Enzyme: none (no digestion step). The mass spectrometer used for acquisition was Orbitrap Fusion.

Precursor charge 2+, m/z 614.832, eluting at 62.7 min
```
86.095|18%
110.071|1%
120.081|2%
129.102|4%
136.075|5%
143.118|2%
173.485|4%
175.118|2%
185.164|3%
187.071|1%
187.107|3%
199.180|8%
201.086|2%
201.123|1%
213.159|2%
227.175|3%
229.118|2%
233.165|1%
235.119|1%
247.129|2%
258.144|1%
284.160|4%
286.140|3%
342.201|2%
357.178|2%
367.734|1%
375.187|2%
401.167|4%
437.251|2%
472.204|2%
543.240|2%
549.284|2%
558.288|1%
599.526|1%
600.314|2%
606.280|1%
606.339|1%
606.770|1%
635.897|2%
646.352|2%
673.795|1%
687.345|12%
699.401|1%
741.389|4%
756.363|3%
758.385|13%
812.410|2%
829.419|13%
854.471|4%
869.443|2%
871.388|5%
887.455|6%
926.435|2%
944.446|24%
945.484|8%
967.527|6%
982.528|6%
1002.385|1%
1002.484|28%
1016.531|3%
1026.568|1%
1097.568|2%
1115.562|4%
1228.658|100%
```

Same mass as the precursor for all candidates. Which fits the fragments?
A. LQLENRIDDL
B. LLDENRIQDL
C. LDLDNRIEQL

B - LLDENRIQDL. For the b and y ions, the match counts are 6 for A, 13 for B and 7 for C.

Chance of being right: 99%
Peak labels: immonium L/I at 86.095, a2 at 199.180, b2 at 227.175, y2-H2O at 229.118, y2 at 247.129, b3 at 342.201, y3-H2O at 357.178, y3 at 375.187, int(LDEN) at 472.204, b9(2+) at 549.284, y9(2+) at 558.288, b6 at 741.389, b7 at 854.471, y7-H2O at 869.443, y7 at 887.455, b8 at 982.528, y8 at 1002.484, b9 at 1097.568, y9 at 1115.562, p at 1228.658